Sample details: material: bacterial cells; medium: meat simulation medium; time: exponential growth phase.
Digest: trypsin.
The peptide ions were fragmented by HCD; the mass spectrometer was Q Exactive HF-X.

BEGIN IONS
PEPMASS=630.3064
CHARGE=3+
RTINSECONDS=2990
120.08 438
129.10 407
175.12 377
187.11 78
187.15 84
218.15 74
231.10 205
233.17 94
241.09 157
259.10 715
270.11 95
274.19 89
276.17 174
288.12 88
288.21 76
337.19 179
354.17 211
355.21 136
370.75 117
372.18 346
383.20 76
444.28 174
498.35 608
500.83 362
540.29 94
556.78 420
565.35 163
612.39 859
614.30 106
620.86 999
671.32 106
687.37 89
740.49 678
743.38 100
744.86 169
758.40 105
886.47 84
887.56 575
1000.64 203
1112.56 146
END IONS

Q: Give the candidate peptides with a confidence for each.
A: EGTIFNDPEQAFHEVR
Conf.: very strong, 99%

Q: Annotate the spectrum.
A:
120.08 F immonium
175.12 y1
270.11 b3-H2O
274.19 y2
288.12 b3
383.20 b4-H2O
540.29 y4
556.78 y9²⁺
614.30 y10²⁺
671.32 y11²⁺
687.37 y5
744.86 y12²⁺
758.40 y6
886.47 y7
1112.56 y9
Apparently also in the isolation window: EELFKNPLLR (2+, m/z 629.87): b2 259.10, y2 288.21, b3 372.18, y4 498.35, y5 612.39, y6 740.49, y7 887.56, y8 1000.64